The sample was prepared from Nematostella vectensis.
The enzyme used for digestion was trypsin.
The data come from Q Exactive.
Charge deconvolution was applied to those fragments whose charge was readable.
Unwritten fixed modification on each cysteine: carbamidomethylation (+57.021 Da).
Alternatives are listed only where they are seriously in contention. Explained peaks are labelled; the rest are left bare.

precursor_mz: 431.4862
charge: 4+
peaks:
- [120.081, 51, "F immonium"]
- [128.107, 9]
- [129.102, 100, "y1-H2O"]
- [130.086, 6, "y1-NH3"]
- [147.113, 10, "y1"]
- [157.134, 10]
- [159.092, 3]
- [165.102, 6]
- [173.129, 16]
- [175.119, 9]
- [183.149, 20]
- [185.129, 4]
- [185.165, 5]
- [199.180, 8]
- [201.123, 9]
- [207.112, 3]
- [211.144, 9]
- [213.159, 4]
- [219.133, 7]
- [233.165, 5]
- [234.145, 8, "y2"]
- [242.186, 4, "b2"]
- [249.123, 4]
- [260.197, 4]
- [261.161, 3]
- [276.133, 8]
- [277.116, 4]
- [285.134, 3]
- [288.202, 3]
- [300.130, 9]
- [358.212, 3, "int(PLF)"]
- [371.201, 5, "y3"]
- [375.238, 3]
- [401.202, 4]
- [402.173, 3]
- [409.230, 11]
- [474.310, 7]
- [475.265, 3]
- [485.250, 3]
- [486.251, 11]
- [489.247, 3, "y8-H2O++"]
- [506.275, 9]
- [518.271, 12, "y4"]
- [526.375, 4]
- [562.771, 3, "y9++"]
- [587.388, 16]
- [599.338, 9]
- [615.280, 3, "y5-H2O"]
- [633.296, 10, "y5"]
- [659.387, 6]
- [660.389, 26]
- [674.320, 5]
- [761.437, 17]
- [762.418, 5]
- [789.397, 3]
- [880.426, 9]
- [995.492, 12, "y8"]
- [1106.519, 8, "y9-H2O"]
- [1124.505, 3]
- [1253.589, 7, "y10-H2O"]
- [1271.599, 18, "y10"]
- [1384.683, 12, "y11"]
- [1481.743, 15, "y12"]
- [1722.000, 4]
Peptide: LKPLFESFKDFHSK, probability 99%
Modifications: none
Calculated mass: 1721.9141 Da
Precursor error: +0.9 ppm
Cleavages seen: 10 of 13
Protein: alanine transaminase (NEMVEDRAFT_v1g236165, A7T0S1)
Protein's organism: Nematostella vectensis